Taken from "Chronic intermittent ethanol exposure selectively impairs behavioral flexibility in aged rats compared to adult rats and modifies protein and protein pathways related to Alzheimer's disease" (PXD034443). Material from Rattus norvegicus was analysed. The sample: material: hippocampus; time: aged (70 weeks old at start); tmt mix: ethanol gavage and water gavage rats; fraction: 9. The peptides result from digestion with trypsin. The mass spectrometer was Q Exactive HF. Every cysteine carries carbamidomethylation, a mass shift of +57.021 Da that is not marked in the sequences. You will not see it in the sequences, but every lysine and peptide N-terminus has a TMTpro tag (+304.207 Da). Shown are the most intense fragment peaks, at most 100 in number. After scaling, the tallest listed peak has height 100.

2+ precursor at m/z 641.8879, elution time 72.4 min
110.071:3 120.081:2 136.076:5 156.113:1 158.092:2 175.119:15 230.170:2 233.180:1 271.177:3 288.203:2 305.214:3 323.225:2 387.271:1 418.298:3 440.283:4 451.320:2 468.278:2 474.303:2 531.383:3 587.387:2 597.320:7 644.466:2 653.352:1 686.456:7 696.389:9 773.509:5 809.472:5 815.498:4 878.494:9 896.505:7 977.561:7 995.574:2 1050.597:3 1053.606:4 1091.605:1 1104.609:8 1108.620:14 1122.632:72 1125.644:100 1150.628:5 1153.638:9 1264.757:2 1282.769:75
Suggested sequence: YEVLSVIR - high
Mods: only the fixed ones
Cleavages seen: 7 of 7
Organism: Rattus norvegicus
Specificity: one end was not made by the enzyme
Order not shown by the fragments: none
Peak annotations:
ion	m/z
prec	1282.769
y1	175.119
b3	696.389
b5-H2O	878.494
b5	896.505
b2	597.320
y6	686.456
b6-H2O	977.561
b4	809.472
imm(Y)	136.076
y7	815.498
a1	440.283
y2-NH3	271.177
cleaved tag	305.214
b1	468.278
b6	995.574
y5	587.387
y4	474.303
y1-NH3	158.092
y2	288.203
y3	387.271